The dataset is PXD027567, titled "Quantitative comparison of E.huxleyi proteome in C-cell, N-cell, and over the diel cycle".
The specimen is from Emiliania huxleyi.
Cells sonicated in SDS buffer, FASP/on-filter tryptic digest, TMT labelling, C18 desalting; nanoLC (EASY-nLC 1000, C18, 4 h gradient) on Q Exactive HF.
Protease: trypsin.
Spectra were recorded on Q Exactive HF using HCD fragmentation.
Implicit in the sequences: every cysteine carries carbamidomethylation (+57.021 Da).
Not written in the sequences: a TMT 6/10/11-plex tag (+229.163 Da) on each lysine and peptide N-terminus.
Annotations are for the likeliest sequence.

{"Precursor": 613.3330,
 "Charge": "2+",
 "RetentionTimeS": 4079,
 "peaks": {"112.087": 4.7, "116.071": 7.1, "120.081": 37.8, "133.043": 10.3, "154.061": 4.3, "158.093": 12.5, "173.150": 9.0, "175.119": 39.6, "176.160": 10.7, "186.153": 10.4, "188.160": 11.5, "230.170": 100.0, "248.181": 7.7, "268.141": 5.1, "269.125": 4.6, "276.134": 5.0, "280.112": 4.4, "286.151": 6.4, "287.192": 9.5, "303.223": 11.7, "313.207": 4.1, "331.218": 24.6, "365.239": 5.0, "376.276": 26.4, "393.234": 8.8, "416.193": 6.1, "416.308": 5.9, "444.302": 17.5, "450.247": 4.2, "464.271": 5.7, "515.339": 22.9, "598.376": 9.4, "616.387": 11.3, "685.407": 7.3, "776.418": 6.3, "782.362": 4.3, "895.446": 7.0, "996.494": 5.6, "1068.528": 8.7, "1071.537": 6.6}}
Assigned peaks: 112.087 Imm-R-NH3 | 120.081 Imm-F | 133.043 Imm-C(cam) | 158.093 y1-NH3 | 175.119 y1 | 230.170 tag ion | 276.134 internal-FQ | 286.151 y2-NH3 | 303.223 a1 | 331.218 b1 | 416.308 a2 | 444.302 b2 | 450.247 y3 | 515.339 b3 | 598.376 b4-H2O | 616.387 b4 | 776.418 b5 | 782.362 y6 | 895.446 y7
Assignment: TIATCFQR - 0.99
Modifications: only the fixed ones
Formula: C50[13C]4H89N14[15N]O15S
Theoretical neutral mass: 1224.6488 Da
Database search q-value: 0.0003